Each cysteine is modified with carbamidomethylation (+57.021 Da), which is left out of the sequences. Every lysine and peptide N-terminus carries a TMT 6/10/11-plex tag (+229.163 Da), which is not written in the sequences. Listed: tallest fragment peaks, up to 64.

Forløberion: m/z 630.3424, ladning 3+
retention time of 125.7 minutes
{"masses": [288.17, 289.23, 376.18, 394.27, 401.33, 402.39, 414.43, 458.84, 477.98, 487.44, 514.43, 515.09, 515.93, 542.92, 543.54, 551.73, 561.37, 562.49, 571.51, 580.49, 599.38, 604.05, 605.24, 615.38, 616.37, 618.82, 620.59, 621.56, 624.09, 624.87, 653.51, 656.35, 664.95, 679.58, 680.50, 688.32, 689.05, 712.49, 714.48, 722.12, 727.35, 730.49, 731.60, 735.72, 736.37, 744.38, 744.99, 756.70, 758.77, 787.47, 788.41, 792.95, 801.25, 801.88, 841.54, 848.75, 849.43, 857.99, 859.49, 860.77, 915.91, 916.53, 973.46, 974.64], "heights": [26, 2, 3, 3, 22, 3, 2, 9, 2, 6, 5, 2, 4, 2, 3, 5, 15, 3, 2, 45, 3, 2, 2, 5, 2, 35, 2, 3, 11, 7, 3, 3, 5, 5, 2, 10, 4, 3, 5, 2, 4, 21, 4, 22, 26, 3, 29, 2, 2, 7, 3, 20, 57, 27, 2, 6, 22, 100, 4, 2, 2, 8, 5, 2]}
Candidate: LAFPEENEDTLLLR, 99%
Modifications: only the fixed ones; Error: -4.8 ppm; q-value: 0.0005; From protein: Dynein axonemal heavy chain 7 (DNAH7, A0A671W003); Neutral mass: 1888.005 Da; Order not fixed by the main ion series: L1-A2, P4-E5
Explained peaks:
y2: 288.17
y3: 401.33
y3 13C: 402.39
b2: 414.43
b6++: 458.84
y8++: 487.44
y4: 514.43
b7++: 515.93
y9++: 551.73
b3: 561.37
b3 13C: 562.49
b8++: 580.49
y5: 615.38
y5 13C: 616.37
y11++: 664.95
b10++: 688.32
y6-H2O: 712.49
y6: 730.49
y6 13C: 731.60
b11-H2O++ or b11-NH3++: 736.37
b11++: 744.99
b5: 787.47
b5 13C: 788.41
b12++: 801.25
y7-H2O: 841.54
b13-H2O++ or b13-NH3++: 849.43
b13++: 857.99
y7: 859.49
b6: 916.53
y8: 973.46
y8 13C: 974.64

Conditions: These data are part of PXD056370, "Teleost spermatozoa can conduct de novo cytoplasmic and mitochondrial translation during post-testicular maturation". In terms of species, the sample is from Sparus aurata. The protease used was trypsin. Peptide fragmentation: CID. MS2 resolution: low (0.5 m/z tolerance).